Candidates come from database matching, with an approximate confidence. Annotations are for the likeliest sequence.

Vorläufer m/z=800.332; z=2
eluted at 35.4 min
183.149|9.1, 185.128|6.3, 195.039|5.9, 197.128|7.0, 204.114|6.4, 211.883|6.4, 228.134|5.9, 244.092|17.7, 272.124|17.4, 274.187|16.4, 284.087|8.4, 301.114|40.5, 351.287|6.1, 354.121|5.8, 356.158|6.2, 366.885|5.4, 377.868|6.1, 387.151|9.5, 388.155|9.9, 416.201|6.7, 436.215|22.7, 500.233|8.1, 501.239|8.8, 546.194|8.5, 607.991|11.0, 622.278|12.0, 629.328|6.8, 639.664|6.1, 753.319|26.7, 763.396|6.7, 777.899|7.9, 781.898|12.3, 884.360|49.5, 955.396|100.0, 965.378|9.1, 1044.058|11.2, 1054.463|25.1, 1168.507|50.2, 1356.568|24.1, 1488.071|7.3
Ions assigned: {"244.092": "b2+", "284.087": "b3-NH3+", "301.114": "b3+", "436.215": "y4+", "546.194": "b5+", "622.278": "y6+", "753.319": "y7+", "884.360": "y8+", "955.396": "y9+", "1054.463": "y10+", "1168.507": "y11+", "1356.568": "y13+"}
Assignment: DQGMNVAMMADSSSR
Est. probability: 99%
Modifications: none; Theoretical neutral mass: 1598.6487 Da; Backbone bonds with an ion: 9 of 14; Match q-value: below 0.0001; Precursor neutral mass: 1598.649 Da; Order taken from the database: D1-Q2, A10-D11, S12-R15

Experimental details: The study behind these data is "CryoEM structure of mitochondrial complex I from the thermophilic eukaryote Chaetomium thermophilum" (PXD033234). This sample is of Thermochaetoides thermophila origin. Purified complex I reduced with TCEP, alkylated with IAA, digested on S-Trap, C18 desalted; nanoLC on 50 cm C18 column, 45 min gradient, Orbitrap Fusion Lumos data-dependent HCD. The sample: material: purified mitochondrial complex I. The proteins had been digested by trypsin. Note that the data were acquired on Orbitrap Fusion Lumos with HCD fragmentation.